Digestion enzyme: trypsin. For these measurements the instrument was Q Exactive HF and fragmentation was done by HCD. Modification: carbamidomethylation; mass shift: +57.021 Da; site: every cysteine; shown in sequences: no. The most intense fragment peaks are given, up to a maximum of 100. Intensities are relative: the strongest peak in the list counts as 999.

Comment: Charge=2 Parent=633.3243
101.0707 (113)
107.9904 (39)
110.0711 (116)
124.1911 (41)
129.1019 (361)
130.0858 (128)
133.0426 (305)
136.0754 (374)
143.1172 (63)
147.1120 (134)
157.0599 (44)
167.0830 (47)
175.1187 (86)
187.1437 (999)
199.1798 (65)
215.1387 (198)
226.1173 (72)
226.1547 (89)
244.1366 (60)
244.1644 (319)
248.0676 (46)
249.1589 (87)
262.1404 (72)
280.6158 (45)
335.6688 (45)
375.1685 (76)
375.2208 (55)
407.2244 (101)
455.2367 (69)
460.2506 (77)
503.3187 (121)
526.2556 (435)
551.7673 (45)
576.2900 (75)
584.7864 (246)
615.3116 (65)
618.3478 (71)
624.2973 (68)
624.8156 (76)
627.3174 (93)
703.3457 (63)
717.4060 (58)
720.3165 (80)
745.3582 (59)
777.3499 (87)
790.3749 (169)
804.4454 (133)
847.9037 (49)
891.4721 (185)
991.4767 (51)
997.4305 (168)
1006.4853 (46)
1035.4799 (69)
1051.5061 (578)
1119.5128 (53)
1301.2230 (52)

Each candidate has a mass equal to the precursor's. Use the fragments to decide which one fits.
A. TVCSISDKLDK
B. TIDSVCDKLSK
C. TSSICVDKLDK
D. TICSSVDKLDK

D.

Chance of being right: 99%
Assigned peaks: {"147.11": "y1", "262.14": "y2", "375.22": "y3", "503.32": "y4", "618.35": "y5", "717.41": "y6", "804.45": "y7", "891.47": "y8", "1051.51": "y9", "526.26": "y9++", "215.14": "b2", "375.17": "b3", "1119.51": "b10", "129.10": "y1-H2O", "130.09": "y1-NH3", "187.14": "a2", "624.82": "prec-NH3++", "248.07": "CS internal", "133.04": "imm(C(cam))"}